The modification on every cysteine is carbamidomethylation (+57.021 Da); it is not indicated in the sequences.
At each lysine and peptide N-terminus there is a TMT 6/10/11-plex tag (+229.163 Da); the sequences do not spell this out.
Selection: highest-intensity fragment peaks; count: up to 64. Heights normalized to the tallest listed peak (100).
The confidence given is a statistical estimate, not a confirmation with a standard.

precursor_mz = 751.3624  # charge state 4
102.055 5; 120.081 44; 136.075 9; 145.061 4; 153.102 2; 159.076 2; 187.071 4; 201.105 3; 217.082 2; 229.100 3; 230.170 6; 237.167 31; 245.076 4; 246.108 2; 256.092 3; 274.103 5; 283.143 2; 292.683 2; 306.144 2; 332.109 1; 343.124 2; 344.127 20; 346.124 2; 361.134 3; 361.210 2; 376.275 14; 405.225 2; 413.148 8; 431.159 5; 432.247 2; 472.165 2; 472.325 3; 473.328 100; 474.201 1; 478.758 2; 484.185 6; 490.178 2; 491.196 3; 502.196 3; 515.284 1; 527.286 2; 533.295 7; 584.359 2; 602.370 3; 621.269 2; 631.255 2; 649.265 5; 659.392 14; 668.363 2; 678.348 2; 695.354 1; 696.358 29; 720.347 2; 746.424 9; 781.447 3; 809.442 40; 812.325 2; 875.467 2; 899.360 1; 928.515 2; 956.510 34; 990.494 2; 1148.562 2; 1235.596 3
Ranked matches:
1. MATYIFPMDSAFYSGTDESGEPK [99%]
Error: +2.5 ppm | Share of listed intensity explained: 91% | Bond coverage: 15 of 22 | Protein's organism: Oceanidesulfovibrio marinus | Measured neutral mass: 3001.420 Da | Cleavage: one end was not made by the enzyme
Peak assignments: 102.055 (Imm-E), 120.081 (Imm-F), 136.075 (Imm-Y), 145.061 (int. SG), 159.076 (int. SA), 187.071 (int. GE), 201.105 (int. PM-CO), 217.082 (int. TD), 229.100 (int. PM), 230.170 (cleaved tag), 237.167 (y2++), 245.076 (int. DE), 246.108 (int. SGT), 256.092 (int. DSA-H2O), 274.103 (int. DSA), 292.683 (y3-H2O++), 306.144 (int. SAF), 332.109 (int. DES), 344.127 (int. PMD), 346.124 (int. TDE), 361.134 (int. SGTD), 361.210 (b1), 376.275 (y1), 431.159 (int. PMDS), 432.247 (b2), 473.328 (y2), 491.196 (int. FPMD), 502.196 (int. PMDSA), 515.284 (b3-H2O), 533.295 (b3), 584.359 (y3-H2O), 602.370 (y3), 649.265 (int. PMDSAF), 659.392 (y4), 668.363 (a4), 678.348 (b4-H2O), 696.358 (b4), 746.424 (y5), 781.447 (a5), 809.442 (b5), 875.467 (y6), 928.515 (a6), 956.510 (b6), 990.494 (y7), 1148.562 (y9), 1235.596 (y10)

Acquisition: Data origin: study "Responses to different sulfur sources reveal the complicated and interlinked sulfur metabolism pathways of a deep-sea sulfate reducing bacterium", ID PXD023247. The biological material was derived from Oceanidesulfovibrio marinus. Sample conditions: run type: fraction series; strain: CS1; material: cells. Proteolysis: trypsin. Spectra were recorded on Q Exactive Plus using HCD fragmentation.